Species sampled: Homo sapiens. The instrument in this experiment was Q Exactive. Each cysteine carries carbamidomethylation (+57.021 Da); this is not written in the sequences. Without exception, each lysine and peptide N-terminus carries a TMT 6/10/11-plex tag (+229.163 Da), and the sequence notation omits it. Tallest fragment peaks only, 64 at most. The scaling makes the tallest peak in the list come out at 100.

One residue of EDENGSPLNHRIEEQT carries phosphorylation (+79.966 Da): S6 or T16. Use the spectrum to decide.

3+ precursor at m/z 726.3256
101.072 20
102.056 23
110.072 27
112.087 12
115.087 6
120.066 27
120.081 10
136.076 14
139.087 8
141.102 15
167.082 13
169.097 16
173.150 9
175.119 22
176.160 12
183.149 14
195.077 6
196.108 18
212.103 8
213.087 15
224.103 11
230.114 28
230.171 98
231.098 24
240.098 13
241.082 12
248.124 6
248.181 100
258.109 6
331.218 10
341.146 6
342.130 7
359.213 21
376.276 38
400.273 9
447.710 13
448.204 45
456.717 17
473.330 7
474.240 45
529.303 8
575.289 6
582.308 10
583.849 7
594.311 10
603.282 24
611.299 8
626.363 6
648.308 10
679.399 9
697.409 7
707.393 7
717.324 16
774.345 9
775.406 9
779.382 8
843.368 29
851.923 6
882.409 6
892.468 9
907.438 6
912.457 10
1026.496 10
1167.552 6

So it is S6: EDENGS[+79.9663]PLNHRIEEQT. Judged by y1 at 120.066, y7 at 912.457 and y8 at 1026.496, the fit is to S6 and not to T16.

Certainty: 99%
Fragment matches: {"101.072": "immonium Q", "102.056": "y1-H2O", "110.072": "immonium H", "112.087": "immonium R-NH3", "120.066": "y1", "230.114": "y2-H2O", "230.171": "tag ion", "231.098": "y2-NH3", "248.124": "y2", "331.218": "a1", "359.213": "b1", "474.240": "b2", "575.289": "a3", "603.282": "b3", "717.324": "b4", "774.345": "b5", "843.368": "b6-H3PO4", "851.923": "b13-H3PO4++", "912.457": "y7", "1026.496": "y8", "1167.552": "b9-H3PO4"}